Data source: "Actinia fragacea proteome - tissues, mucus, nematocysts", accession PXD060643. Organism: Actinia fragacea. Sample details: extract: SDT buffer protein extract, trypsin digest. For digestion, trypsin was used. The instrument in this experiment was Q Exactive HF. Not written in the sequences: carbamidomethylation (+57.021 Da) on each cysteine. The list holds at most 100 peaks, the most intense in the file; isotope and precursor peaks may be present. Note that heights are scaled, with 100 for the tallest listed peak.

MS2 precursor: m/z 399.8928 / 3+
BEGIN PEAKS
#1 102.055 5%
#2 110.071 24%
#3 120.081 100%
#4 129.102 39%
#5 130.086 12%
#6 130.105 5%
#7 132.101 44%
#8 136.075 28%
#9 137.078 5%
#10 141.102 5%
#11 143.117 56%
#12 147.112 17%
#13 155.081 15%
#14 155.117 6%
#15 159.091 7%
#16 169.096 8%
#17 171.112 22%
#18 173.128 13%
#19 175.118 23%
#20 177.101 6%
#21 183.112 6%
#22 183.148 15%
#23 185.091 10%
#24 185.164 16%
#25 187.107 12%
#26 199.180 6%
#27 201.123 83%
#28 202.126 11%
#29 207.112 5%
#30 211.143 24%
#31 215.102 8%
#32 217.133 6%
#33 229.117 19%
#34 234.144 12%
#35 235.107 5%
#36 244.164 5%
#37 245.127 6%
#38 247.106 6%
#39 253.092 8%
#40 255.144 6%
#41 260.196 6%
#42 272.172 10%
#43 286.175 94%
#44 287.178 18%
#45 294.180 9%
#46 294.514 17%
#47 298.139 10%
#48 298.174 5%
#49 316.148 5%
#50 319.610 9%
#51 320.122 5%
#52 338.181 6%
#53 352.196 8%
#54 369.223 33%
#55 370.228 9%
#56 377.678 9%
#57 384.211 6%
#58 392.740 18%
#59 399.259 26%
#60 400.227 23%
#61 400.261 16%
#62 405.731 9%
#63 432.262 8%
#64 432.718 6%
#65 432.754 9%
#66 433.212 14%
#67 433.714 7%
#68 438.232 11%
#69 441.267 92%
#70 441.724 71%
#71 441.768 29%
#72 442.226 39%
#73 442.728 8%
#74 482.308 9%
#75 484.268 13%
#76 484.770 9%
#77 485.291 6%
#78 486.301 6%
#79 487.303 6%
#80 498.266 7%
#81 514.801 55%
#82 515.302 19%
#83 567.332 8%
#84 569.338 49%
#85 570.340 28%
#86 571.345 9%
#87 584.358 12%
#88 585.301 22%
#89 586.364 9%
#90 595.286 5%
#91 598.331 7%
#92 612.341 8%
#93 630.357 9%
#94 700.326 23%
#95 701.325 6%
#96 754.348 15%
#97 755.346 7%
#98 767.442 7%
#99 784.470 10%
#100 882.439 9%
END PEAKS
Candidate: KPYGIAHDIAL
Probability correct: 75%
Competing matches: something unlisted (confidence 25%)
Observed mass: 1196.657 Da
Labelled peaks: imm(H) = 110.071 | y1 = 132.101 | imm(Y) = 136.075 | imm(Y) isotope = 137.078 | b7^2+ = 384.211 | b8-18^2+ = 432.718 | b8-17^2+ = 433.212 | b8-17^2+ isotope = 433.714 | b8^2+ = 441.724 | b8^2+ isotope = 442.226 | b8^2+ 2nd isotope = 442.728 | b9^2+ = 498.266 | b6-18 = 612.341 | b6 = 630.357 | b8 = 882.439